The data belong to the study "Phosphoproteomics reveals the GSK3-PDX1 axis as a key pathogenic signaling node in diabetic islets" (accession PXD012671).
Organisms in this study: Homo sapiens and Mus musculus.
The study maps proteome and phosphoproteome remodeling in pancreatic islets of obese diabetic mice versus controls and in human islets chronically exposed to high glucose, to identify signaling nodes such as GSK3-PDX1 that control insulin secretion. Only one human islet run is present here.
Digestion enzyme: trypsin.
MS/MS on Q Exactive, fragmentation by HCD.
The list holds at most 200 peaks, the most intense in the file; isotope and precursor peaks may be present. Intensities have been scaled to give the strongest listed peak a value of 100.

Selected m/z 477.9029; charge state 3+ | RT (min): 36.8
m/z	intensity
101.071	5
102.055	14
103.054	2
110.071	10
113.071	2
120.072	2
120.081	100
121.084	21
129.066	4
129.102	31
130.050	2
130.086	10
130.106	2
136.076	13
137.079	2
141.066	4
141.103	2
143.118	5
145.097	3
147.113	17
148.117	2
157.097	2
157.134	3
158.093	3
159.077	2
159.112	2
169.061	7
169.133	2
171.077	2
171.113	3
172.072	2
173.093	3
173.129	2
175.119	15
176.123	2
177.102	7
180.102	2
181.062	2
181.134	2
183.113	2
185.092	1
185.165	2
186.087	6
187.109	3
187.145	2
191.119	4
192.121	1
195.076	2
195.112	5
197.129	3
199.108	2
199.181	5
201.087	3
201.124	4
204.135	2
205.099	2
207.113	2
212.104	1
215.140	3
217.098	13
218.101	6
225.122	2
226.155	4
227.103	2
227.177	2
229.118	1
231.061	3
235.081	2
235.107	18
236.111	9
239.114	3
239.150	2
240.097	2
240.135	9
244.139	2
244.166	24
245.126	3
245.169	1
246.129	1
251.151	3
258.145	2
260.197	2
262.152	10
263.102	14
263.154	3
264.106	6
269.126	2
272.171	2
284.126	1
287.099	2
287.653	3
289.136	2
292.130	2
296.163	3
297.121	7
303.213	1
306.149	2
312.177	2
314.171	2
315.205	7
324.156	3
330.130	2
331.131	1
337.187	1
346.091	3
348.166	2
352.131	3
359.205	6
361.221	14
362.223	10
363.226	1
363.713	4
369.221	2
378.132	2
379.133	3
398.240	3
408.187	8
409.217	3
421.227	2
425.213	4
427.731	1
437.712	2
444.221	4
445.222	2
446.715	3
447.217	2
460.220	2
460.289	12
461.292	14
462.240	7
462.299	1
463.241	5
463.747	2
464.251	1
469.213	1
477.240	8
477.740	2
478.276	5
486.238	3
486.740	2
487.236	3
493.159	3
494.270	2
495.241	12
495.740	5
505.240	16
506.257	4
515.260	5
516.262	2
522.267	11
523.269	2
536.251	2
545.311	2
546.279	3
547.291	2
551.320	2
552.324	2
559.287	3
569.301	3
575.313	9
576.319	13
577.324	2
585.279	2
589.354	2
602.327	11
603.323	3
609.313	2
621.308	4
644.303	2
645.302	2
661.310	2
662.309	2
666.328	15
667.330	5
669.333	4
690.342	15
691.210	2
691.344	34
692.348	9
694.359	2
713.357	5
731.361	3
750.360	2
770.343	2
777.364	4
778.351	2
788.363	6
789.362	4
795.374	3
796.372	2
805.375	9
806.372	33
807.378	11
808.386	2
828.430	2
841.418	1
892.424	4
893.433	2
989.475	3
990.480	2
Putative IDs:
#1 EGQKPPEGFM[Oxidation]APK: almost certain, 99%
Chemical formula: C63H98N16O20S | Theoretical neutral mass: 1430.6864 Da | Error: +0.3 ppm | Share of listed intensity explained: 42%
Interpreted peaks: 120.081 = Imm-F, 806.372 = b8-NH3, 129.102 = y1-H2O, 244.166 = y2, 121.084 = Imm-F+i, 147.113 = y1, 666.328 = y6, 102.055 = a1, 495.241 = y9²⁺, 807.378 = b8-NH3+i, 522.267 = b5-H2O, 602.327 = y6-CH4SO, 130.086 = y1-NH3, 315.205 = y3, 169.061 = b2-H2O, 462.240 = y4, 297.121 = b3-H2O, 101.071 = Imm-Q, 463.241 = y9-CH4SO²⁺, 667.330 = y6+i, 495.740 = y9²⁺+i, 226.155 = y2-H2O, 777.364 = y7-H2O, 892.424 = y8, 425.213 = b4-H2O, 989.475 = y9, 446.715 = y8²⁺, 795.374 = y7, 486.238 = y9-H2O²⁺, 324.156 = int(PPE), 398.240 = y4-CH4SO, 559.287 = y10²⁺, 352.131 = int(GFM[Oxidation]), 130.106 = y1-H2O+i, 523.269 = b5-H2O+i, 463.747 = y9-CH4SO²⁺+i, 893.433 = y8+i, 990.480 = y9+i, 828.430 = y8-CH4SO, 159.077 = a2, 808.386 = b8-NH3+2i, 545.311 = y5-CH4SO, 609.313 = y5, 778.351 = y7-NH3, 148.117 = y1+i, 437.712 = y8-H2O²⁺, 447.217 = y8²⁺+i, 486.740 = y9-H2O²⁺+i, 796.372 = y7+i, 245.169 = y2+i, 284.126 = int(PEG), 464.251 = y9-CH4SO²⁺+2i
Probable second peptide in the scan: FDDDVVSR/2 at m/z 476.72, with 175.119 = y1, 262.152 = y2, 263.102 = b2, 361.221 = y3, 378.132 = b3, 460.289 = y4, 493.159 = b4, 575.313 = y5, 690.342 = y6